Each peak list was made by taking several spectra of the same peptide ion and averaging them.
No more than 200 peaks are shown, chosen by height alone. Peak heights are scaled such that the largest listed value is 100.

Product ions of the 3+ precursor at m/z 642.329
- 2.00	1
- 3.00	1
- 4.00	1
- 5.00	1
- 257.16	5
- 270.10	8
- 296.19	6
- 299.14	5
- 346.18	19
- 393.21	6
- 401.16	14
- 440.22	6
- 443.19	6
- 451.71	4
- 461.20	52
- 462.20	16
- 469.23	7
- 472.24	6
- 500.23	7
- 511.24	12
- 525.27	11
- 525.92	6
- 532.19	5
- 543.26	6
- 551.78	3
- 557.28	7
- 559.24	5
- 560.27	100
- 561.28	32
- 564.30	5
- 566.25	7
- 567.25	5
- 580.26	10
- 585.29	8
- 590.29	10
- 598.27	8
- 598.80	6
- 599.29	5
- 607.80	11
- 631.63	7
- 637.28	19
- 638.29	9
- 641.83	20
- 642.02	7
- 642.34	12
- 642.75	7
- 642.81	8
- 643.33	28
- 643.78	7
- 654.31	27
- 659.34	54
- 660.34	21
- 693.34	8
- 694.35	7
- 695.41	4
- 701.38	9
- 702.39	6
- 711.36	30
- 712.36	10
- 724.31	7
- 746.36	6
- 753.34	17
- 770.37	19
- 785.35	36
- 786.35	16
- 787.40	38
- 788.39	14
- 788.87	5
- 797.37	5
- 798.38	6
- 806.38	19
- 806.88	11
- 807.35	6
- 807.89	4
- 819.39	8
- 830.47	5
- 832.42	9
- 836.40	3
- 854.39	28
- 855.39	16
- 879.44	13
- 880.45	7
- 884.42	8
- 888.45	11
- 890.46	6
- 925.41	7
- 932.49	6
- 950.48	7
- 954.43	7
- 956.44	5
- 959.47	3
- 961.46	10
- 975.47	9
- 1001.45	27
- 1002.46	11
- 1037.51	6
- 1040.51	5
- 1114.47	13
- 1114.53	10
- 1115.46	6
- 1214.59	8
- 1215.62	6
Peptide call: LSLPGDGAPAASTQVVN(deam)GGGR (99%)
Modified residues: deamidation on N17
Residues the ladder does not order: L1-L3, P4-A8, P9-A10, G18-R21
Explained peaks: 270.10 [int(PGD)], 296.19 [b3-H2O], 346.18 [y4], 461.20 [y5], 462.20 [y5 13C], 560.27 [y6], 561.28 [y6 13C], 598.80 [y13-H2O^2], 599.29 [y13-NH3^2], 607.80 [y13^2], 659.34 [y7], 660.34 [y7 13C], 693.34 [b8-H2O], 694.35 [b8-H2O 13C], 711.36 [b8], 712.36 [b8 13C], 770.37 [y8-NH3], 787.40 [y8], 788.39 [y8 13C], 797.37 [y18-H2O^2], 806.38 [y18^2], 806.88 [y18^2 13C], 879.44 [b10], 880.45 [b10 13C], 888.45 [y9], 950.48 [b11], 975.47 [y10], 1037.51 [b12], 1214.59 [y13]

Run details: The sample under study is from Zea mays. Fragmentation mode: CID.